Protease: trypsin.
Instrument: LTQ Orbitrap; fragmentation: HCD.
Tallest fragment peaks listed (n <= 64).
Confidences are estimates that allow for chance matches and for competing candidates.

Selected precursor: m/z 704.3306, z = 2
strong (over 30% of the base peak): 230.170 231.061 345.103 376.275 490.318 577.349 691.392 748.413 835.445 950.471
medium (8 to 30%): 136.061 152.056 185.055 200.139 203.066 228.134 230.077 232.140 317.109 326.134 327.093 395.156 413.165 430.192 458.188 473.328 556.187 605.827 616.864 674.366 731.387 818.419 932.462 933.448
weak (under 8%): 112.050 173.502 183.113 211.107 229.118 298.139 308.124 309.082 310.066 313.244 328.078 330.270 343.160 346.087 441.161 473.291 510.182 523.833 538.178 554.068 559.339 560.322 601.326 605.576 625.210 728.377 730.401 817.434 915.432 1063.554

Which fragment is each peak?
internal NL-CO = 200.139; a2 = 203.066; internal NL = 228.134; internal LD = 229.118; internal DN = 230.077; whole tag = 230.170; b2 = 231.061; a3 = 317.109; b3-H2O = 327.093; b3-NH3 = 328.078; internal DNL = 343.160; b3 = 345.103; y1 = 376.275; a4 = 430.192; b4-NH3 = 441.161; b4 = 458.188; y2-NH3 = 473.291; y2 = 490.318; b5-NH3 = 556.187; y3-H2O = 559.339; y3-NH3 = 560.322; y3 = 577.349; y4-NH3 = 674.366; y4 = 691.392; y5-H2O = 730.401; y5-NH3 = 731.387; y5 = 748.413; y6-H2O = 817.434; y6-NH3 = 818.419; y6 = 835.445; y7-H2O = 932.462; y7-NH3 = 933.448; y7 = 950.471; y8 = 1063.554

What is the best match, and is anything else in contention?
1. DDNLDSGNSNK[+229.1629] (confidence 0.99)

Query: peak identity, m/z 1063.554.
The identity of the m/z 1063.554 peak is y8: the last 8 residues (LDSGNSNK), charge 1+.

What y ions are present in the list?
y1, y2, y3, y4, y5, y6, y7 and y8.